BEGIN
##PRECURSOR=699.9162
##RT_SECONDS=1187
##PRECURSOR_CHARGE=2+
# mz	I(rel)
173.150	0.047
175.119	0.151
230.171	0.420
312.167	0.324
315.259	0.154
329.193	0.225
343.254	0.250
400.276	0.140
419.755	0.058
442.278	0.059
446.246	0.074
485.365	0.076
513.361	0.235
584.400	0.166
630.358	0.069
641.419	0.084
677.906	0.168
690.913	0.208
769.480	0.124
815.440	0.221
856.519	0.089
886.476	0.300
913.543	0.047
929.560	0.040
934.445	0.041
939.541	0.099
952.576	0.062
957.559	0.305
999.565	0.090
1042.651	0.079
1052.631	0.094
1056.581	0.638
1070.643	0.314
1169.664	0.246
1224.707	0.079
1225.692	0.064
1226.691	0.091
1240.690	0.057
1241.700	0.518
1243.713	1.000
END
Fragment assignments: 1056.581 y11; 230.171 tag ion; 312.167 y3-NH3; 1070.643 b9; 957.559 b8; 886.476 y9; 343.254 b1; 513.361 b3; 329.193 y3; 815.440 y8; 690.913 precursor-H2O^2; 584.400 b4; 315.259 a1; 175.119 y1; 400.276 b2; 769.480 b6; 939.541 b8-H2O; 1052.631 b9-H2O; 999.565 y10; 856.519 b7; 641.419 b5; 1042.651 a9; 1224.707 b11; 485.365 a3; 630.358 y6; 442.278 y4; 929.560 a8
Best match: [+229.1629]-LGLAGQSTLPGR
Confidence: high
Formula: C58[13C]4H108N17[15N]O18
Explained intensity: 67%
From protein: AAA+ ATPase domain-containing protein (CHLRE_17g747247v5, A0A2K3CS49)
Location: 899-910
Taxon: Chlamydomonas reinhardtii

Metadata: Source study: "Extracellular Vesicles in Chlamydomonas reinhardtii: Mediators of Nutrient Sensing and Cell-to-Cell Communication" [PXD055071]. In terms of species, the sample is from Chlamydomonas reinhardtii. The sample: material: extracellular vesicles from culture medium. Proteins were proteolysed with trypsin. Tandem mass spectra were obtained on Orbitrap Fusion by means of HCD fragmentation.